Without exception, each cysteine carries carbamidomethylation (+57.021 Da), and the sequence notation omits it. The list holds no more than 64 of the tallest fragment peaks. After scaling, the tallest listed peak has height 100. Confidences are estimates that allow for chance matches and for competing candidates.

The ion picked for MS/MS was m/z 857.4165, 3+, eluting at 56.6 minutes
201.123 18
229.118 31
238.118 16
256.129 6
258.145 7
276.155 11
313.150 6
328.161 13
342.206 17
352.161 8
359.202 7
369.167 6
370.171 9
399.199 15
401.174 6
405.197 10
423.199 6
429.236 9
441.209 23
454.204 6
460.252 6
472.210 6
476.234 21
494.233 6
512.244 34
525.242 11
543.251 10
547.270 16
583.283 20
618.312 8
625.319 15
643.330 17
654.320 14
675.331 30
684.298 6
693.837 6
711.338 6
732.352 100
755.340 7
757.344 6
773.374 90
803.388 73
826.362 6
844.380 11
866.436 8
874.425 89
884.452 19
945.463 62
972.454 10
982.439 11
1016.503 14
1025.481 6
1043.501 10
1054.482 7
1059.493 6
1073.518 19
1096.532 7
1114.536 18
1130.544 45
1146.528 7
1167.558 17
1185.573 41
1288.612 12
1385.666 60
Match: DLLSN[Deamidated]VGSGGAAAAPSAGGAAAAGGAAAEEK
Chance of being right: 0.95
Alternatives: none found
Modified residues: deamidation on N5 | Mass error: +0.8 ppm | Bonds covered: 22 of 30 | Protein: Large ribosomal subunit protein P1 (SMACR_05520, A0A8S8ZTY9) | Residues: 58-88 | Organism: Sordaria macrospora | Precursor neutral mass: 2569.228 Da | Stretches of unproven order: D1-L2, N5-V6, G7-A11, S16-A17, E30-K31
Assigned peaks: 732.352 = y8; 874.425 = y10; 803.388 = y9; 945.463 = y11; 1385.666 = y17; 1130.544 = y14; 1185.573 = b14; 229.118 = b2; 675.331 = y7; 441.209 = internal PSAGGA; 476.234 = y4; 1073.518 = y13; 1114.536 = b13; 201.123 = a2; 643.330 = b6; 342.206 = b3; 1167.558 = b14-H2O; 547.270 = y5; 238.118 = internal APS-H2O; 625.319 = b6-H2O; 1016.503 = y12; 1288.612 = y16; 276.155 = y2; 405.197 = y3; 1043.501 = b12; 972.454 = b11; 370.171 = internal PSAGG; 429.236 = b4; 618.312 = y6; 258.145 = y2-H2O; 1096.532 = b13-H2O; 256.129 = internal APS; 313.150 = internal PSAG; 1025.481 = b12-H2O

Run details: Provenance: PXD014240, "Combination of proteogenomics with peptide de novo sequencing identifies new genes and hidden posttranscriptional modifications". The material is from Sordaria macrospora. Sample conditions: strain: R19027 (wild type); genotype: wild type; genome: PRJNA391581; material: mycelium; time: 7 days; medium: BMM liquid medium; method: trypsin digestion, pH 8. The peptides result from digestion with trypsin.